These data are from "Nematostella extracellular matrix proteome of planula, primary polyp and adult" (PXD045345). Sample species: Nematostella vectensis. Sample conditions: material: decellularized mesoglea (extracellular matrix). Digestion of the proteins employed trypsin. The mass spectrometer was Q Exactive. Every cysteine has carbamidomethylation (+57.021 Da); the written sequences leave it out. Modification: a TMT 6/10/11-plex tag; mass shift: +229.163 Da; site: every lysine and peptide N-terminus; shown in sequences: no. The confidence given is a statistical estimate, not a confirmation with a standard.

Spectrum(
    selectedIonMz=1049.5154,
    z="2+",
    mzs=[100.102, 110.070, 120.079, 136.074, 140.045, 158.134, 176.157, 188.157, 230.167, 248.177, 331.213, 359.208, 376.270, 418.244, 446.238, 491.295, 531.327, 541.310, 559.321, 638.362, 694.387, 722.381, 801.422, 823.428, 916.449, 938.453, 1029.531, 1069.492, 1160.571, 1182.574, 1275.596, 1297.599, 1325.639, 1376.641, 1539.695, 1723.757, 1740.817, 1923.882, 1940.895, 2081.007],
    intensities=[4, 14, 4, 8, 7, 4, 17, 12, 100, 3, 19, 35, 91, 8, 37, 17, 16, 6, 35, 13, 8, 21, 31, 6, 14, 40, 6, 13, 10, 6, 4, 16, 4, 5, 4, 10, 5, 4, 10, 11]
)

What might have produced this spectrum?
ESLYTDMIDYFDK 90%

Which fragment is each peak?
120.079 = immonium F; 136.074 = immonium Y; 230.167 = whole tag; 331.213 = a_1; 359.208 = b_1; 376.270 = y_1; 418.244 = a_2; 446.238 = b_2; 491.295 = y_2; 531.327 = a_3; 541.310 = b_3-H2O; 559.321 = b_3; 638.362 = y_3; 694.387 = a_4; 722.381 = b_4; 801.422 = y_4; 823.428 = b_5; 916.449 = y_5; 938.453 = b_6; 1029.531 = y_6; 1069.492 = b_7; 1160.571 = y_7; 1182.574 = b_8; 1275.596 = y_8; 1297.599 = b_9; 1376.641 = y_9; 1539.695 = y_10

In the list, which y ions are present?
y1, y2, y3, y4, y5, y6, y7, y8, y9 and y10.

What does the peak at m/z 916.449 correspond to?
The peak at m/z 916.449 comes from y_5, that is, the last 5 residues (DYFDK), charge 1+.

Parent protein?
Dedicator of cytokinesis 1 (NEMVEDRAFT_v1g159083, A7RIE1), residues 1268 to 1280.